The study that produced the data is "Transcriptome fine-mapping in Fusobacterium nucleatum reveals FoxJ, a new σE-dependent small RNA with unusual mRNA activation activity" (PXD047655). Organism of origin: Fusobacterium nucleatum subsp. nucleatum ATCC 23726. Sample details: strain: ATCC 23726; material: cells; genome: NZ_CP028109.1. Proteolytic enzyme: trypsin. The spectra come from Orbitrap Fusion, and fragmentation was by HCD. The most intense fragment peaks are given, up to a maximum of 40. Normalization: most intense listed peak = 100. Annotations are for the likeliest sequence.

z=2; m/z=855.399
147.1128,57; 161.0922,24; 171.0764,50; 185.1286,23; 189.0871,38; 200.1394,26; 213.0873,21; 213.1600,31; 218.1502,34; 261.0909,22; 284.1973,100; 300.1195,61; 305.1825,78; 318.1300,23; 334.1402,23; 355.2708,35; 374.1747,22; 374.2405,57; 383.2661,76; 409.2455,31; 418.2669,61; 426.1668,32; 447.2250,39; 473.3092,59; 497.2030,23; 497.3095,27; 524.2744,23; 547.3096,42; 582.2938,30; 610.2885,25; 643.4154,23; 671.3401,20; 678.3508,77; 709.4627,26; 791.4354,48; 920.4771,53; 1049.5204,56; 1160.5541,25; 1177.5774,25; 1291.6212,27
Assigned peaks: y1 at 147.1128; a2 at 161.0922; b2-H2O at 171.0764; b2 at 189.0871; y2-H2O at 200.1394; y2 at 218.1502; internal ME at 261.0909; b3-H2O at 300.1195; y3 at 305.1825; b3 at 318.1300; internal EIM at 374.1747; y4 at 418.2669; y5 at 547.3096; y6 at 678.3508; y7 at 791.4354; y8 at 920.4771; y9 at 1049.5204; y10-NH3 at 1160.5541; y10 at 1177.5774; y11 at 1291.6212
Proposed peptide: TSETNQEEIMELSAK
Estimated probability: 99%
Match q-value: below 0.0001
From protein: Galactose/methyl galactoside import ATP-binding protein MglA (mglA, Q8REE1)
Position in protein: 484-498
Taxon: Fusobacterium nucleatum
Residues whose order the peaks leave open: T1-S2